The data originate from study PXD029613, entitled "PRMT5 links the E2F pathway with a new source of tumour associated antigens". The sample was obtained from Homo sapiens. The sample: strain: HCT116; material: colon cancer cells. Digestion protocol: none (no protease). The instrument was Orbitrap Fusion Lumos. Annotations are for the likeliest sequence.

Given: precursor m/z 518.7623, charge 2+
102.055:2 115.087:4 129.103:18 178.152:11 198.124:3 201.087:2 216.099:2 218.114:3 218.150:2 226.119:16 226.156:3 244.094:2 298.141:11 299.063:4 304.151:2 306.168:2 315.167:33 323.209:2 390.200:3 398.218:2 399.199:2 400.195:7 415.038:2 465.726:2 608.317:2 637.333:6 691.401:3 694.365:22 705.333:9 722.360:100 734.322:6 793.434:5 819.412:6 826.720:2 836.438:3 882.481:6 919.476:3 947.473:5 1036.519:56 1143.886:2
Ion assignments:
218.114  y2+
315.167  y3+
637.333  y6+
793.434  y7+
244.094  b2+
400.195  b3+
722.360  b6+
819.412  b7+
947.473  b8+
201.087  y2-NH3+
298.141  y3-NH3+
705.333  b6-NH3+
465.726  b8-NH3++
216.099  a2+
694.365  a6+
919.476  a8+
1036.519  precursor+
198.124  int. PQ-CO
226.119  int. PQ
102.055  E immonium
Putative peptide: NERPPQPQA
Estimated confidence: 99%
Also possible: nothing close
PTMs: none | Formula: C43H69N15O15 | Share of listed intensity explained: 79% | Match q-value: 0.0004 | Taxon: Homo sapiens | Neutral mass: 1035.510 Da | Stretches of unproven order: N1-E2, P4-Q6